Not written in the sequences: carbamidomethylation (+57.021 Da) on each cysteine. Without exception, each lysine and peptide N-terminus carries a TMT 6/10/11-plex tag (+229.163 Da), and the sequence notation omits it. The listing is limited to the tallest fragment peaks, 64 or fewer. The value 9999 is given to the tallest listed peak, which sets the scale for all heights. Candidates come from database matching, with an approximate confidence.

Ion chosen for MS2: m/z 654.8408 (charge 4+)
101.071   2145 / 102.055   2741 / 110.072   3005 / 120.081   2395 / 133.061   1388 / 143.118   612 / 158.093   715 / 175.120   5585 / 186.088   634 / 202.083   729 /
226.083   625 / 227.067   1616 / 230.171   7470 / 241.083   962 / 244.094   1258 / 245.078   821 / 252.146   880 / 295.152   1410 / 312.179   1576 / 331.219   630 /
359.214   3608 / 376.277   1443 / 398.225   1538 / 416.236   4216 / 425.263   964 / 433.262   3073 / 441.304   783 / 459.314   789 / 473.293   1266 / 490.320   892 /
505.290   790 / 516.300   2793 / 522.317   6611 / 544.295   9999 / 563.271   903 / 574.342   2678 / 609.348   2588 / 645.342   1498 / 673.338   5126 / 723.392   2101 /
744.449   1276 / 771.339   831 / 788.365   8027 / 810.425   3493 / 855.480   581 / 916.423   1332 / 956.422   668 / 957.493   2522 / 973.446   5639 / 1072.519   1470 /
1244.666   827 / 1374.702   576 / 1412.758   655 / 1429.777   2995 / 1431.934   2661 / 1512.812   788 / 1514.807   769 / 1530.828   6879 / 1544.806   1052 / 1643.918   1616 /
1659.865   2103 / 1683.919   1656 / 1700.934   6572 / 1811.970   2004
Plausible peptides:
1. EGQEDQGLTKDFSNSPLHR, 99%
PTMs: only the fixed ones; Calculated mass: 2615.3345 Da; Precursor error: -0.2 ppm; Explained intensity: 87%; Bond coverage: 18 of 18; From protein: Polypyrimidine tract-binding protein 3 (PTBP3, O95758); Organism: Homo sapiens; Residues whose order the peaks leave open: none
Fragment annotation: b3 (544.295); b5 (788.365); intact tag (230.171); y11 (1530.828); y4 (522.317); y13 (1700.934); b7 (973.446); y1 (175.120); b4 (673.338); b2 (416.236); b1 (359.214); y7 (810.425); immonium H (110.072); y10 (1429.777); a3 (516.300); immonium E (102.055); internal-TKD (574.342); y5 (609.348); y8 (957.493); immonium F (120.081); immonium Q (101.071); b11 (1659.865); y6 (723.392); y14-NH3 (1811.970); y13-NH3 (1683.919); internal-ED-H2O (227.067); y12 (1643.918); y2 (312.179); b2-H2O (398.225); a4 (645.342); y9 (1072.519); y2-NH3 (295.152); b6 (916.423); internal-KD (473.293); internal-DQ (244.094); y3 (425.263); b5-NH3 (771.339); internal-ED (245.078); y4-NH3 (505.290); internal-TK (459.314); y11-H2O (1512.812); internal-TK-H2O (441.304); internal-SN (202.083); y1-NH3 (158.093); b7-NH3 (956.422); y10-NH3 (1412.758); internal-GQ (186.088); a1 (331.219)

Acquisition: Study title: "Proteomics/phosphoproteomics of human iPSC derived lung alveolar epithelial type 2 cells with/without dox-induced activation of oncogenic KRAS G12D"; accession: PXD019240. This one is from Homo sapiens. Conditions of this sample: strain: iPSC line with NKX2-1 GFP and SFTPC tdTomato reporters; material: iPSC-derived alveolar epithelial type 2 cells; genotype: doxycycline-inducible KRAS G12D in AAVS1; extract: whole proteome; tmt mix: doxycycline vs vehicle. enzyme=trypsin. Spectra were acquired on Q Exactive HF-X. Fragment m/z values are singly charged equivalents where a charge could be assigned, and as recorded otherwise.